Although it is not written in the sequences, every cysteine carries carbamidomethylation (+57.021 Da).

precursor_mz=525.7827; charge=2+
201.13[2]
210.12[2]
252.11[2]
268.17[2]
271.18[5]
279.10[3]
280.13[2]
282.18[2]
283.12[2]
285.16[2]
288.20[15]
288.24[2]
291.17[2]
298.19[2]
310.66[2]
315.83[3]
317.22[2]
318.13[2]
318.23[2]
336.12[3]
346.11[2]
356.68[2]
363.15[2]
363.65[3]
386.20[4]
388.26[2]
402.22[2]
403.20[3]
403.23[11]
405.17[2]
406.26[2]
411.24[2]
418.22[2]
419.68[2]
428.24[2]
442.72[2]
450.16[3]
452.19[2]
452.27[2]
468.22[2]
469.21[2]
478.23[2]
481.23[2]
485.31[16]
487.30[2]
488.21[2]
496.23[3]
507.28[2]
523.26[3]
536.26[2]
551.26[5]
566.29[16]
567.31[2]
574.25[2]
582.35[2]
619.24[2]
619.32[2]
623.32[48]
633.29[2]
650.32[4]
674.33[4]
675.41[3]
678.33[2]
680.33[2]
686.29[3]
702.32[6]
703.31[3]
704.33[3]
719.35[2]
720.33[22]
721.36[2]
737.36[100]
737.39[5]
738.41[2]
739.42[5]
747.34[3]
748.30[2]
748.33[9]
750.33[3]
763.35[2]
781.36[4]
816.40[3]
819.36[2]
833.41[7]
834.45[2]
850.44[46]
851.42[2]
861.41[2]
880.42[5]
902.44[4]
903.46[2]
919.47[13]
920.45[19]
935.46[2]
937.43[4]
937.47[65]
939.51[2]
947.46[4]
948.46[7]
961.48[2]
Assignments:
y6	737.36
y8	937.47
y5	623.32
y7	850.44
y6-NH3	720.33
y8-NH3	920.45
y4	566.29
y2	288.20
y8-H2O	919.47
y3	403.23
y7-NH3	833.41
y2-NH3	271.18
y3-NH3	386.20
int. GYD	336.12
int. NGYD	450.16
int. YD	279.10
b7	763.35
y6-H2O	719.35
b4	428.24
b2	201.13
int. LNG	285.16
Peptide: ISLNGYDLR
Posterior probability: 0.99
Competing matches: -
Modifications: none | Mass error: +0.3 ppm | Bond coverage: 7 of 8 | Neutral mass: 1049.551 Da

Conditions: The biological source of the sample is Adineta vaga. The sample: material: whole animal soluble protein extract. For digestion, trypsin was used. Data were collected on timsTOF Pro.